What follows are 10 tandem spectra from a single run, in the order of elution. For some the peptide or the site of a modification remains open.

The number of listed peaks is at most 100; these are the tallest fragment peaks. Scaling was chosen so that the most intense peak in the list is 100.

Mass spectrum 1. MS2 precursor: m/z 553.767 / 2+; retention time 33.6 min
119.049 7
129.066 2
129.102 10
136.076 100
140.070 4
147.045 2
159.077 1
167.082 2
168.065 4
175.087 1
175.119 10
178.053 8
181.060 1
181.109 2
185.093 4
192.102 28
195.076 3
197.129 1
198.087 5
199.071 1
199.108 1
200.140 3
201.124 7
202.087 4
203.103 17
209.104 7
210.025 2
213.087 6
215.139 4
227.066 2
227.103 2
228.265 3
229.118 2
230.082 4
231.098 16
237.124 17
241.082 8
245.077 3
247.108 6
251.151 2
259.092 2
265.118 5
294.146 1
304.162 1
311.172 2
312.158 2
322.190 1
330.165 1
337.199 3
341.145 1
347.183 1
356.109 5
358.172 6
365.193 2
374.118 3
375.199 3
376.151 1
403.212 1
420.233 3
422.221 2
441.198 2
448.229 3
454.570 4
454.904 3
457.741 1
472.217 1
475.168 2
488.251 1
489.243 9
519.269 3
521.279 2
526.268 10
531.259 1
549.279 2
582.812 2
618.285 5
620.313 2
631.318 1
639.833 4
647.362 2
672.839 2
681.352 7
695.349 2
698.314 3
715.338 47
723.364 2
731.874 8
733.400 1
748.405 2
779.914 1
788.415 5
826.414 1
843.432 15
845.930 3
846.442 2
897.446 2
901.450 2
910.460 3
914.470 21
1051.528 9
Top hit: IDM(ox)LEANER [0.60]
Ions assigned: y1 = 175.12, y2 = 304.16, b2 = 229.12, b3 = 376.15, b4 = 489.24, b5 = 618.29, y4-NH3 = 472.22, b3-CH4SO = 312.16, a2 = 201.12

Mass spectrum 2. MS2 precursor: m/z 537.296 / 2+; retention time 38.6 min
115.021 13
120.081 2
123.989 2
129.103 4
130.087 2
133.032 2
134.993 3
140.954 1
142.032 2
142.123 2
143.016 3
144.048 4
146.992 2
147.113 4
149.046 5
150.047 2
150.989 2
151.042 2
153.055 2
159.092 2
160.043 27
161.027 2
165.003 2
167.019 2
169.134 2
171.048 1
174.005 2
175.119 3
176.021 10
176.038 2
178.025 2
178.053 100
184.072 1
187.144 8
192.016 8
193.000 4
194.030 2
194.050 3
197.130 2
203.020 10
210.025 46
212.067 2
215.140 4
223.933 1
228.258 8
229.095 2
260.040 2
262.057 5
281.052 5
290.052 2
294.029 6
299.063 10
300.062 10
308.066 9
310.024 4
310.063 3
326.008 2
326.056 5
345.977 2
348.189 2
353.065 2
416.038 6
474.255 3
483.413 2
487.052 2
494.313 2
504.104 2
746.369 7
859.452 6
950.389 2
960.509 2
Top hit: ITIGQSPTEK [0.80]
Ions assigned: y1 = 147.11, y4 = 474.26, y7 = 746.37, y8 = 859.45, y9 = 960.51, b2 = 215.14, y1-H2O = 129.10, y1-NH3 = 130.09, b2-H2O = 197.13, a2 = 187.14

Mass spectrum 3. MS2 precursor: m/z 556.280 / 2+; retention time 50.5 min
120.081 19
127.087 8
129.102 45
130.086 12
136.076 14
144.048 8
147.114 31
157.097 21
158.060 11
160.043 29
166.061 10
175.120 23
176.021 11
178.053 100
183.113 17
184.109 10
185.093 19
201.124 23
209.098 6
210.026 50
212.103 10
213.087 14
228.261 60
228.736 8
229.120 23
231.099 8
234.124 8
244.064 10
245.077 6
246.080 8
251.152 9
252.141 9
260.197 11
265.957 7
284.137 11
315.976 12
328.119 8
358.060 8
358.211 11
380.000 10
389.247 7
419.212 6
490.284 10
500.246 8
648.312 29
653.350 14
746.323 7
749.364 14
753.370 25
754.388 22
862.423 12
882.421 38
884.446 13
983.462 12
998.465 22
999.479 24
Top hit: LDETYTELK [0.99]
Molecular formula: C49H78N10O19
Intensity explained: 24%
Ions assigned: y1 = 147.11, y2 = 260.20, y3 = 389.25, y4 = 490.28, y5 = 653.35, y6 = 754.39, y8 = 998.47, b2 = 229.12, y1-H2O = 129.10, y1-NH3 = 130.09, a2 = 201.12, immonium Y = 136.08

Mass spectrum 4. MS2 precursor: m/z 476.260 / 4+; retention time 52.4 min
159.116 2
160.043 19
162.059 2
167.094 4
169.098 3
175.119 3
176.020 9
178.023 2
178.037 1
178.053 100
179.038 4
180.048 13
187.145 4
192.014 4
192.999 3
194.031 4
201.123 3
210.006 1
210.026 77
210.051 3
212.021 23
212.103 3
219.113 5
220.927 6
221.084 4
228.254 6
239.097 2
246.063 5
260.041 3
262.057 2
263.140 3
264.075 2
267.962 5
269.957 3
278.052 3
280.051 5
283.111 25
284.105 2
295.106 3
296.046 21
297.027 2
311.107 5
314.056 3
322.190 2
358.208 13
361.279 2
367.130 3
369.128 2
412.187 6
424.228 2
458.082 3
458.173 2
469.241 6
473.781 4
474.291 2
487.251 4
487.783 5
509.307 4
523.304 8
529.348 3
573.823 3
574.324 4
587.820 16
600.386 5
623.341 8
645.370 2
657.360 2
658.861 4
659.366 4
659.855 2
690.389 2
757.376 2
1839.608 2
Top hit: TNRRVSFIAEAAVEPNK [0.90]
Molecular formula: C82H136N26O26
Intensity explained: 13%
Ions assigned: y3 = 358.21, y4 = 487.25, y6 = 657.36, b8++ = 487.78, b9++ = 523.30, b10++ = 587.82, b11++ = 623.34, b12++ = 658.86, y4-H2O = 469.24, b12++ isotope = 659.37

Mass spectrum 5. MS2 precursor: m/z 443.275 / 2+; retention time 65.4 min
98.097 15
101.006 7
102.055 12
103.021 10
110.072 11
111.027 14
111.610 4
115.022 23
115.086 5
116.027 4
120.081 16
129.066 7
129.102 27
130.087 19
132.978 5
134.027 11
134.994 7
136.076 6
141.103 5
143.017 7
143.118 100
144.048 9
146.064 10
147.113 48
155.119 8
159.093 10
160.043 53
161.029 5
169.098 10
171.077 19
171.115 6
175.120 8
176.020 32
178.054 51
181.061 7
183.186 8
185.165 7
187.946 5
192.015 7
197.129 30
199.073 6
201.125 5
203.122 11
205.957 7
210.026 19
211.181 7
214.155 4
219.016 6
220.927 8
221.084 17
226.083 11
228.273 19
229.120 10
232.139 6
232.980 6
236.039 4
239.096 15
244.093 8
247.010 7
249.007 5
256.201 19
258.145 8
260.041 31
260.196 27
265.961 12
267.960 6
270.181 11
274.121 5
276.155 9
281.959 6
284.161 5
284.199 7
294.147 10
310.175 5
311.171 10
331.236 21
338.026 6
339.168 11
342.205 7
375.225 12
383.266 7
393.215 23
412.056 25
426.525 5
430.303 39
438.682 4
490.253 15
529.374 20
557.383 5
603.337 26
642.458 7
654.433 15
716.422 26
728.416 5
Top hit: ENLVVALK [0.95]
Molecular formula: C40H72N10O12
Intensity explained: 20%
Ions assigned: y1 = 147.11, y2 = 260.20, y3 = 331.24, y4 = 430.30, y5 = 529.37, y6 = 642.46, b2 = 244.09, y1-H2O = 129.10, y1-NH3 = 130.09, b2-H2O = 226.08, b3-H2O = 339.17, a1 = 102.06

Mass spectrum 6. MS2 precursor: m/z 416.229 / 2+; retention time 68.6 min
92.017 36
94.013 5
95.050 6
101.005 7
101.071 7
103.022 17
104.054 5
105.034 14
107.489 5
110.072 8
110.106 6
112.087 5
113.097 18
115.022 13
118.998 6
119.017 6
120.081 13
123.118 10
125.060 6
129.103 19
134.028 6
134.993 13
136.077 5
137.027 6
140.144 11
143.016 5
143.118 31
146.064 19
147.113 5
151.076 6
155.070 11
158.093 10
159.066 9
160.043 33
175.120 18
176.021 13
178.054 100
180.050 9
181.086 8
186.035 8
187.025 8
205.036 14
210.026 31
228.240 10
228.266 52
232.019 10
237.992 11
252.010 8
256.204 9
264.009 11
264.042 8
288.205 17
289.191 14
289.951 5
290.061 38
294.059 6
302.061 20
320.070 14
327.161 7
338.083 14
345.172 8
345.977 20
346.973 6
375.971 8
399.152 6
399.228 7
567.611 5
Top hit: none found

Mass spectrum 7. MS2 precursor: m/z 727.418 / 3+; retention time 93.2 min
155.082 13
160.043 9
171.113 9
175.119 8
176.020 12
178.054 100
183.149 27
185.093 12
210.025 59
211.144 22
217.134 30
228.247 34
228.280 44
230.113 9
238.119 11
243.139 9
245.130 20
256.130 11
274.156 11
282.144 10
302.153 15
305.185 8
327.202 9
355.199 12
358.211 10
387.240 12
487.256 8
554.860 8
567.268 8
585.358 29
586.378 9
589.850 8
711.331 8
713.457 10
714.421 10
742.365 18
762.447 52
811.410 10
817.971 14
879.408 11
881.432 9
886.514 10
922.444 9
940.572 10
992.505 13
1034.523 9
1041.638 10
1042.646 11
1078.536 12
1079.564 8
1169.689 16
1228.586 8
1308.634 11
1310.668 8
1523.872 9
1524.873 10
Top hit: IGPFLEPSAVQTQVKPILDK [0.90]
Molecular formula: C101H166N24O29
Intensity explained: 20%
Ions assigned: y5 = 585.36, y6 = 713.46, y8 = 940.57, y9 = 1041.64, y10 = 1169.69, y14 = 1523.87, y14++ = 762.45, b2 = 171.11, y15-H2O++ = 817.97, y9 isotope = 1042.65, y14 isotope = 1524.87

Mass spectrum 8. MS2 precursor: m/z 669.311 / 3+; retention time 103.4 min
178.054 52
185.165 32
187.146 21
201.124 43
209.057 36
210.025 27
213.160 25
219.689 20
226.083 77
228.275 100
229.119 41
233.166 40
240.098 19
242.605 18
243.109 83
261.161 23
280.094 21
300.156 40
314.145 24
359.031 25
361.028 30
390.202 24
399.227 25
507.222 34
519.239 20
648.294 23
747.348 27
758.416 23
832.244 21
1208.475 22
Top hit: none found

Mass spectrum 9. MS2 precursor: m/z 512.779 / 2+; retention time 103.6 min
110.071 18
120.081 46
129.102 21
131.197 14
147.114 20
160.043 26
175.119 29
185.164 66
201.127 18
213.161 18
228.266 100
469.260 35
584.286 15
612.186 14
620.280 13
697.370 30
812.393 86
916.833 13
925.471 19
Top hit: VLDLDFFR [0.99]
Molecular formula: C49H73N11O13
Intensity explained: 57%
Ions assigned: y1 = 175.12, y3 = 469.26, y4 = 584.29, y5 = 697.37, y6 = 812.39, y7 = 925.47, b2 = 213.16, a2 = 185.16, immonium F = 120.08

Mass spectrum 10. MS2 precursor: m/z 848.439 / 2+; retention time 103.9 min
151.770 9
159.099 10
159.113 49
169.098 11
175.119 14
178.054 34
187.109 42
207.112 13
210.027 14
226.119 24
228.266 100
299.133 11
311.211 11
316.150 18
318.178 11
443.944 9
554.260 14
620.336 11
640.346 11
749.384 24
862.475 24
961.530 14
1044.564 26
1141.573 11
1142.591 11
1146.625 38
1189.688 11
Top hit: SVESFGQVIESC(cam)LIK [0.98]
Molecular formula: C74H122N18O25S
Intensity explained: 40%
Ions assigned: y5 = 620.34, y6 = 749.38, y7 = 862.48, y8 = 961.53, y10 = 1146.63, b2 = 187.11, b3 = 316.15, b2-H2O = 169.10, a2 = 159.11

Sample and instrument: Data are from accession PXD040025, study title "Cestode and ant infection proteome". The sample originates from Temnothorax nylanderi. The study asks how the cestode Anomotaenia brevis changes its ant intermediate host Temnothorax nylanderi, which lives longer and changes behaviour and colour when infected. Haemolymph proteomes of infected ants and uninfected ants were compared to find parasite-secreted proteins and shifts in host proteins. The protease here was trypsin. Fragmentation: HCD; instrument: Q Exactive HF.